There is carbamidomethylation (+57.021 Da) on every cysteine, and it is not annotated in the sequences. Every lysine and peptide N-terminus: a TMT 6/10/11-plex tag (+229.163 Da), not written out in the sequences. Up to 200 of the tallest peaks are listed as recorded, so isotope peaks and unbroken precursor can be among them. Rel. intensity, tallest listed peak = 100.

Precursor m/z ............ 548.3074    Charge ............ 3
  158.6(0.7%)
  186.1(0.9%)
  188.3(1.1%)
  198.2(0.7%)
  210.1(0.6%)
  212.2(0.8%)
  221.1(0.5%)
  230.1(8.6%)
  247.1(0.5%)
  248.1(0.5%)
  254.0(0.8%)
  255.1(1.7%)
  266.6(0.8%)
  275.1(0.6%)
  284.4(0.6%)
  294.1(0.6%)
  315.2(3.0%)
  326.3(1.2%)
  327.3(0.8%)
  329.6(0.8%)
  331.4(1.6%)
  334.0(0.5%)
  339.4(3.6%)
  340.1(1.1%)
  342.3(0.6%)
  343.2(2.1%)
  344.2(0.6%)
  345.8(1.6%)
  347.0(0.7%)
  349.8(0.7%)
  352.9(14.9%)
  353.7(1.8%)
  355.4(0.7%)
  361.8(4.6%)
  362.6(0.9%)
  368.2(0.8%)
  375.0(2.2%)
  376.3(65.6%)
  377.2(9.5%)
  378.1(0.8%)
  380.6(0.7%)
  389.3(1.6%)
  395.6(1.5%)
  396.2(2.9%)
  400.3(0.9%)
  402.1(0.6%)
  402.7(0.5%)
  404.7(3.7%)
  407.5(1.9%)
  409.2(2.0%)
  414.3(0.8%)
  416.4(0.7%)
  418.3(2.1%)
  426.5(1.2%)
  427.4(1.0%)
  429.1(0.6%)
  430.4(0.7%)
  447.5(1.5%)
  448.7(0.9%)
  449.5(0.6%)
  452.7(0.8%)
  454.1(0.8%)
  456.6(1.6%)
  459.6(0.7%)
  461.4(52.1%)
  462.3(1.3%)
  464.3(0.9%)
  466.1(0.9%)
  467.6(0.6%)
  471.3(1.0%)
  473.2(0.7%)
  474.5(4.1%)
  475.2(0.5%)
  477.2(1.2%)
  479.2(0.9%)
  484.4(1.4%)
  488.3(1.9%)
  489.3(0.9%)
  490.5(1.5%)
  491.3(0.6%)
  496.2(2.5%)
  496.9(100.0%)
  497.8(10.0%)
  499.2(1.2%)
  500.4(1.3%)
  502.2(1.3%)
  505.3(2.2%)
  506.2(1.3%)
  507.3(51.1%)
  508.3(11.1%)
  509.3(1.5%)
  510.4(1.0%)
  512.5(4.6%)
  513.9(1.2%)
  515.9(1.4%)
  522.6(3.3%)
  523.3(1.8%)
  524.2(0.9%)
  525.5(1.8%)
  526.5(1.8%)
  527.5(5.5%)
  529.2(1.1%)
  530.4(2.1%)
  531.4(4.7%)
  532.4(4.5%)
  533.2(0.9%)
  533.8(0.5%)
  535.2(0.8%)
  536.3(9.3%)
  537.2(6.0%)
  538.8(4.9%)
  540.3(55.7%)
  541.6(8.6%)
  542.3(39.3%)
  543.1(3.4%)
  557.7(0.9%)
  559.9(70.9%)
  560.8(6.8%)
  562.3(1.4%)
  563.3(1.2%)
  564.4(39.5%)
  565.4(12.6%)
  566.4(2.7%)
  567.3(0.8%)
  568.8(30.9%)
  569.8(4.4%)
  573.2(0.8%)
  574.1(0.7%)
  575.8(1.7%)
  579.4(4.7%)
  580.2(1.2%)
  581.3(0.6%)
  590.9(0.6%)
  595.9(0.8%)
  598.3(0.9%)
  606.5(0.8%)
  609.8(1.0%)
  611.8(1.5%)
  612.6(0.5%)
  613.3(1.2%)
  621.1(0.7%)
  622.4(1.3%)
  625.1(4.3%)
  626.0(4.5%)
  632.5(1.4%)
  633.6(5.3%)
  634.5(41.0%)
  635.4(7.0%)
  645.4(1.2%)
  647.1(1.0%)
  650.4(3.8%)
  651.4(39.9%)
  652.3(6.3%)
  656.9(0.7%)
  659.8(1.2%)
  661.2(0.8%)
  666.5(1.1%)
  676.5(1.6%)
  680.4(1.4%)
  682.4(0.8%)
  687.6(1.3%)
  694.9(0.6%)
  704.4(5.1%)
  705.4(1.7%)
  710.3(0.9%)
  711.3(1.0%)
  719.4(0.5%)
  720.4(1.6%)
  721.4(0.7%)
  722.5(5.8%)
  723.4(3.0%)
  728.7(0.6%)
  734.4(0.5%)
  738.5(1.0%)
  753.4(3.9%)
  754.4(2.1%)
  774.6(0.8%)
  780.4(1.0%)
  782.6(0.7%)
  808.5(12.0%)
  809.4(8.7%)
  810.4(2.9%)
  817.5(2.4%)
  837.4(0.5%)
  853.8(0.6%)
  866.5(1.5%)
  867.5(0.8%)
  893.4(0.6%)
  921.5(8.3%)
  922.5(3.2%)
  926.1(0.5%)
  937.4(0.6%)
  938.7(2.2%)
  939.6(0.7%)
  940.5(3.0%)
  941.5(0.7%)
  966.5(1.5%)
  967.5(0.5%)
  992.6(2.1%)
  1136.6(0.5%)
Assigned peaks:
mz,ion
376.3,y1+
507.3,y2+
564.4,y3+
651.4,y4+
722.5,y5+
361.8,y5++
418.3,y6++
579.4,b3+
808.5,b5+
921.5,b6+
461.4,b6++
992.6,b7+
496.9,b7++
540.3,b8++
634.5,b10++
704.4,y5-H2O+
352.9,y5-H2O++
817.5,y6-H2O+
531.4,b8-H2O++
542.3,parent-H2O+++
565.4,y3+ M+1
705.4,y5-H2O+ M+1
723.4,y5+ M+1
922.5,b6+ M+1
Sequence: FMATQIASGMK
How sure: 99%
Theoretical neutral mass: 1641.8988 Da; Share of listed intensity explained: 58%; Backbone bonds with an ion: 7 of 10; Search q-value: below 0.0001; Measured neutral mass: 1641.900 Da

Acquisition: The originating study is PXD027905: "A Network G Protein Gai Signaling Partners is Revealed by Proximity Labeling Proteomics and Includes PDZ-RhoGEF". Origin (species): Homo sapiens. enzyme=trypsin. Mass spectrometer Orbitrap Fusion, fragmentation CID. Fragment m/z values are accurate only to about 0.5.